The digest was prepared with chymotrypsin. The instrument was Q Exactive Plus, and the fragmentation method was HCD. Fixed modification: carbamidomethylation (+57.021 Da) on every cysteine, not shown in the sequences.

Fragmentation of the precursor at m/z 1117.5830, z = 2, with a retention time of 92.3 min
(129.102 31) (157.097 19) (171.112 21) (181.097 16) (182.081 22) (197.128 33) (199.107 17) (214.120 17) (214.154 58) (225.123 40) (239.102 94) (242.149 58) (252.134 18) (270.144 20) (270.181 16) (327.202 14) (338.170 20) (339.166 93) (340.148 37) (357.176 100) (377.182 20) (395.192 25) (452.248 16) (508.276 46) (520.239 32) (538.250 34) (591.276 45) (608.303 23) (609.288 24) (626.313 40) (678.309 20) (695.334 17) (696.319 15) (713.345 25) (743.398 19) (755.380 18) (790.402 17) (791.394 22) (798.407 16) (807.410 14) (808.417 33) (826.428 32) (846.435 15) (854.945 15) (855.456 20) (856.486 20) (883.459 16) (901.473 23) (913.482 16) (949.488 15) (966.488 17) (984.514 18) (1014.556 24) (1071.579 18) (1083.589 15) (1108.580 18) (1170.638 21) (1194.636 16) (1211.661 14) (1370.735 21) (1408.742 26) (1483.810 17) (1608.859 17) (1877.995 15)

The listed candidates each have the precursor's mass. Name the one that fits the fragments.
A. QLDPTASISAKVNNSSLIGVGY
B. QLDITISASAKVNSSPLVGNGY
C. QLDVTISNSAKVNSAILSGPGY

Select A (QLDPTASISAKVNNSSLIGVGY). Tally of matched b and y ions: 15 for A, 5 for B and 6 for C.

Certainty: 99%
Ion assignments:
357.176  b3
239.102  y2
339.166  b3-H2O
242.149  b2
214.154  a2
508.276  y5
225.123  b2-NH3
626.313  b6
340.148  b3-NH3
538.250  b5-NH3
808.417  b8-H2O
826.428  b8
129.102  internal GV-CO
1408.742  y14
395.192  y4
713.345  b7
609.288  b6-NH3
608.303  b6-H2O
182.081  y1
171.112  internal IG
270.144  internal PTA
338.170  y3
377.182  y4-H2O
157.097  internal GV
1108.580  p-H2O^2
252.134  internal PTA-H2O
755.380  b15-NH3^2
695.334  b7-H2O
214.120  internal VN
199.107  internal PT
1608.859  y16
966.488  b10-H2O
798.407  b16-H2O^2
270.181  internal IGV
181.097  internal PT-H2O
1194.636  b12-NH3
854.945  b17-H2O^2
1877.995  y19
696.319  b7-NH3
327.202  internal IGVG
1211.661  b12
807.410  b16^2